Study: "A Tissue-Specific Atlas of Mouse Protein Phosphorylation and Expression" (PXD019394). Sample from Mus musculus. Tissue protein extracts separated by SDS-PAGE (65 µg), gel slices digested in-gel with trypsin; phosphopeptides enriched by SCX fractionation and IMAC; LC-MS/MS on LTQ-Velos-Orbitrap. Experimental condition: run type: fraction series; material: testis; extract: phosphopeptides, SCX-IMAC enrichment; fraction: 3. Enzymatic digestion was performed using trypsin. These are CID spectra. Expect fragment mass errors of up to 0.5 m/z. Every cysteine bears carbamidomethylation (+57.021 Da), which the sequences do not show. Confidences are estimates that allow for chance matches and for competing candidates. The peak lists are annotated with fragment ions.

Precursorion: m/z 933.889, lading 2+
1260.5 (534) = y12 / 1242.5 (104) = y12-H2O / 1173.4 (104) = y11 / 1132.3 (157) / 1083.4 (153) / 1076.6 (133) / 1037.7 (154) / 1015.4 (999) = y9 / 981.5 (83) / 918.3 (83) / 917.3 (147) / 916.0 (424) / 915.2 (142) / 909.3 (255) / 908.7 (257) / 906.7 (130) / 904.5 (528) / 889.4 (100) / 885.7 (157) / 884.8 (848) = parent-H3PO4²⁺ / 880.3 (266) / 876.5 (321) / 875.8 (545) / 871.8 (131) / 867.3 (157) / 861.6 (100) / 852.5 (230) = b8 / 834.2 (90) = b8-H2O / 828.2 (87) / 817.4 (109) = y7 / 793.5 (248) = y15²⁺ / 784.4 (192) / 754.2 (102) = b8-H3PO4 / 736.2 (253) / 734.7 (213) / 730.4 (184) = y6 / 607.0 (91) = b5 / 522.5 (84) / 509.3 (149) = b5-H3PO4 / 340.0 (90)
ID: S(ph)NPDISGTPTSPDDEVR
ID confidence: good
Theoretical neutral mass: 1865.7680 Da | Backbone bonds with an ion: 6 of 16 | From protein: Dedicator of cytokinesis protein 7 (Dock7, Q8R1A4) | Position in protein: 900-916 | Taxon: Mus musculus | Observed mass: 1865.763 Da | Residues whose order the peaks leave open: S1-N2, P3-I5, G7-T8, P9-T10, P12-R17